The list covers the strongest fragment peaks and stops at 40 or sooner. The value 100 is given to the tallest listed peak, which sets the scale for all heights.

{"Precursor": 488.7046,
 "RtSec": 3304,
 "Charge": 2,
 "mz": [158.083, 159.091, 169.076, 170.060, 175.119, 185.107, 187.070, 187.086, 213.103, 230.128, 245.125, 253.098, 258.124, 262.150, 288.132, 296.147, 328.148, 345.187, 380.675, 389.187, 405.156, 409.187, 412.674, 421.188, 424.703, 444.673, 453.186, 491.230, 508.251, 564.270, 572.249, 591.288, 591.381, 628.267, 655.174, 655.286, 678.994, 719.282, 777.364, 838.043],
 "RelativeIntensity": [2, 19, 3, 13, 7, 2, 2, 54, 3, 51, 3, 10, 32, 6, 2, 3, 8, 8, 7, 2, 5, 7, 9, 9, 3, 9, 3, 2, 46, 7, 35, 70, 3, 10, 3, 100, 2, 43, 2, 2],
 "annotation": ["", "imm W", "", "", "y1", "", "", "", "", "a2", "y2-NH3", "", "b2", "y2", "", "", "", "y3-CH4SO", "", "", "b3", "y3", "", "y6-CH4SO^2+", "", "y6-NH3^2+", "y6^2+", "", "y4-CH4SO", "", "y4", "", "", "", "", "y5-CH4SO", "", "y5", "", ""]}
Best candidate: AWM[+15.9949]YM[+15.9949]SR
Reliability: very strong, 99%
Other possibilities: none in contention
PTMs: oxidation on M3 and oxidation on M5 | Calculated mass: 975.3943 Da | Bond coverage: 6 of 6 | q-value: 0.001 | Protein match: Methyl-coenzyme M reductase subunit gamma (MMALV_03990, M9SFZ4) | Precursor neutral mass: 975.395 Da | Order taken from the database: none

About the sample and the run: Conditions of this sample: organism: Methanomassiliicoccus luminyensis; strain: DSM 25720; material: cells; extract: whole cell extract; time: 10 days growth. The protease used was trypsin. The spectra come from Q Exactive, and fragmentation was by HCD.